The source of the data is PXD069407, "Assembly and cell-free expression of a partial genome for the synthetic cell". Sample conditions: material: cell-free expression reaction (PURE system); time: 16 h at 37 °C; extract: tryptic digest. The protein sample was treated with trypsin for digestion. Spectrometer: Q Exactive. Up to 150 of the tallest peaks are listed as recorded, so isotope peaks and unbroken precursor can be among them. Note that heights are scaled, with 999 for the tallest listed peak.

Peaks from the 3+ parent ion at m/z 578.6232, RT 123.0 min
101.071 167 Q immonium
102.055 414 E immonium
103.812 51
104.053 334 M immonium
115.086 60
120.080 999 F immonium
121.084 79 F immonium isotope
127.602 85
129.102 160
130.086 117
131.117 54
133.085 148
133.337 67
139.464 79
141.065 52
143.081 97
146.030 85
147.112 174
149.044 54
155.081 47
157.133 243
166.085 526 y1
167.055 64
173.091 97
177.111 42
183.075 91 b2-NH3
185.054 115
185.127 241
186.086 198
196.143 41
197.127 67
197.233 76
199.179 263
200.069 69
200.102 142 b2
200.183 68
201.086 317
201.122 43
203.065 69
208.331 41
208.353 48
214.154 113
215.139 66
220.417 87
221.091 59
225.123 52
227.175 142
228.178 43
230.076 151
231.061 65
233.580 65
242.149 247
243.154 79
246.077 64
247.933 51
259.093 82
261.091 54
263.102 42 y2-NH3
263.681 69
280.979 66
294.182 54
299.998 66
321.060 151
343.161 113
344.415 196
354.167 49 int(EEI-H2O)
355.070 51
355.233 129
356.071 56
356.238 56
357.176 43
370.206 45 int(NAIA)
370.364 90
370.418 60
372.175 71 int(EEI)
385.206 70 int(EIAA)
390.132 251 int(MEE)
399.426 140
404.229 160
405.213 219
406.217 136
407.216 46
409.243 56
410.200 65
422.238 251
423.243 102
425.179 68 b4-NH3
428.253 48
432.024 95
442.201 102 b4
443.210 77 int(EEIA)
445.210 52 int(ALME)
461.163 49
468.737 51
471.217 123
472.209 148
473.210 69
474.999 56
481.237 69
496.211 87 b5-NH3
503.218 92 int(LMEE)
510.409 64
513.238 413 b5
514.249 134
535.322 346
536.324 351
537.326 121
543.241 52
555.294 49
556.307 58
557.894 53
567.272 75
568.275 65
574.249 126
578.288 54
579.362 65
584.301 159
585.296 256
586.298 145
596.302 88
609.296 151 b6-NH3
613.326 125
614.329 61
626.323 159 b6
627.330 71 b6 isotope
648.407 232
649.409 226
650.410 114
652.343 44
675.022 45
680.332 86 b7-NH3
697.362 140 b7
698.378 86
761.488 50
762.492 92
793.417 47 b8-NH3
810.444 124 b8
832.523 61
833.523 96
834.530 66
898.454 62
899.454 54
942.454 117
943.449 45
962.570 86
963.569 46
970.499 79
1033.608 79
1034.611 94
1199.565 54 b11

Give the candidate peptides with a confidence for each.
AQQNAIALMEEIAANF 99%

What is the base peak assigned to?
Identity of m/z 120.080: F immonium - the immonium ion of phenylalanine.

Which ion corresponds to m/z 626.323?
m/z 626.323: b6, the first 6 residues (AQQNAI), charge 1+.